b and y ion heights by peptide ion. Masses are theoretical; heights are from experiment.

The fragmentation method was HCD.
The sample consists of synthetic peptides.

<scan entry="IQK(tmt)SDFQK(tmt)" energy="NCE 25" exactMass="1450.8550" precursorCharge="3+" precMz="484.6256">
<mass_to_charge>605.863 376.276 504.334 651.403 401.237 242.150 300.208 669.893 326.205 766.430 853.462 801.467 474.771 343.724 538.801 599.408 252.671 383.718 948.535 427.234 686.440</mass_to_charge>
<intensity>100 61 57 51 28 26 24 18 17 16 16 15 9 7 7 7 5 3 3 2 2</intensity>
<ion>"y6++" "y1" "y2" "y3" "b5++" "b2" "b3++" "y7++" "y3++" "y4" "y5" "b5" "b6++" "b4++" "b7++" "b3" "y2++" "y4++" "b6" "y5++" "b4"</ion>
</scan>

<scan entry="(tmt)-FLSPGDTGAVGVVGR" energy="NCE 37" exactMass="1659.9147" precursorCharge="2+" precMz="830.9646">
<mass_to_charge>815.473 377.239 1084.575 490.323 577.355 1171.607 846.456 1284.691 175.119 1075.562 487.299 1231.652 714.426 331.209 987.522 1004.525 232.140 586.367 930.500 1174.631 494.265 1330.720 430.277 657.404 731.429 947.504 542.791 1429.789</mass_to_charge>
<intensity>100 90 67 58 58 38 30 29 24 18 12 11 10 8 8 8 7 6 6 5 4 4 3 3 3 3 2 1</intensity>
<ion>"y9" "b1" "y12" "b2" "b3" "y13" "b6" "y14" "y1" "b9" "y5" "b11" "y8" "y3" "y11" "b8" "y2" "y6" "y10" "b10" "y11++" "b12" "y4" "y7" "b5" "b7" "y12++" "b13"</ion>
</scan>

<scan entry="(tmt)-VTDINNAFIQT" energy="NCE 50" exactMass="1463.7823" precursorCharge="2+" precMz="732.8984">
<mass_to_charge>545.313 772.440 329.239 658.397 430.286 120.066 886.483 248.124</mass_to_charge>
<intensity>100 24 21 18 11 8 7 1</intensity>
<ion>"b3" "b5" "b1" "b4" "b2" "y1" "b6" "y2"</ion>
</scan>

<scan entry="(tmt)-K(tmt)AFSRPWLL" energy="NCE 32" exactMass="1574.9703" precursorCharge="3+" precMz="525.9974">
<mass_to_charge>524.837 294.218 989.557 403.270 329.736 528.318 245.186 666.403 132.102 722.945 446.786 771.451 573.363 918.520</mass_to_charge>
<intensity>100 84 60 56 48 48 44 44 40 40 32 24 20 20</intensity>
<ion>"b5++" "b1++" "y8" "b3++" "b2++" "y4" "y2" "b7++" "y1" "b8++" "b4++" "y6" "b6++" "y7"</ion>
</scan>